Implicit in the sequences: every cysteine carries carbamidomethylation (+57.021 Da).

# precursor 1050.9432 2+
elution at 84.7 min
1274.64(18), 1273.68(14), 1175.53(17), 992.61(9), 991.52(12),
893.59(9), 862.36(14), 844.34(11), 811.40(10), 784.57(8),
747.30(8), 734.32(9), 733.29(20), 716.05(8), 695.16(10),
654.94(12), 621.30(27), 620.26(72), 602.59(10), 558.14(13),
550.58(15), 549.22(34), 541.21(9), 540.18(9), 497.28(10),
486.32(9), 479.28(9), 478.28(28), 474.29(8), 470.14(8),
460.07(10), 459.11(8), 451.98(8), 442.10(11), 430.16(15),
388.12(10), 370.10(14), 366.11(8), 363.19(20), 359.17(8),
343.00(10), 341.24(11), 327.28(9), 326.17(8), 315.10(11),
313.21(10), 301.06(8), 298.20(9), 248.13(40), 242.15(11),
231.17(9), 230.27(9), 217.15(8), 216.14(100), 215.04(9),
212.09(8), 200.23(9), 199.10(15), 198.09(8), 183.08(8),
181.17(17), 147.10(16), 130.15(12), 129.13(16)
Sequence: SQVDGAGDVS[Phospho]NEEIAADDTK - near certain
Calculated monoisotopic mass: 2099.8532 Da
Intensity explained: 58%
Backbone bonds with an ion: 13 of 19
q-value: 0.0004
Protein: Protein SOK2 (SOK2, P53438)
Residues: 762-781
Organism: Saccharomyces cerevisiae
Precursor neutral mass: 2099.872 Da
Order not fixed by the main ion series: S1-Q2, G5-A6, G7-N11
Assigned peaks: 147.10 y1, 248.13 y2, 363.19 y3, 478.28 y4, 549.22 y5, 620.26 y6, 733.29 y7, 862.36 y8, 991.52 y9, 216.14 b2, 315.10 b3, 430.16 b4, 558.14 b6, 129.13 y1-H2O, 844.34 y8-H2O, 198.09 b2-H2O, 199.10 b2-NH3, 298.20 b3-NH3, 470.14 b5-NH3, 540.18 b6-H2O, 811.40 b9-H2O, 459.11 a5, 479.28 y4+i, 621.30 y6+i, 734.32 y7+i, 992.61 y9+i

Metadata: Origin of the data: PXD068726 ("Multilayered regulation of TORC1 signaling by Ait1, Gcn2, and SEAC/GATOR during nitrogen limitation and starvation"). Sample from Saccharomyces cerevisiae. Proteins were digested with trypsin. Tandem mass spectra were obtained on Orbitrap Fusion Lumos. Fragments were measured at unit resolution, so match them within 0.5 m/z.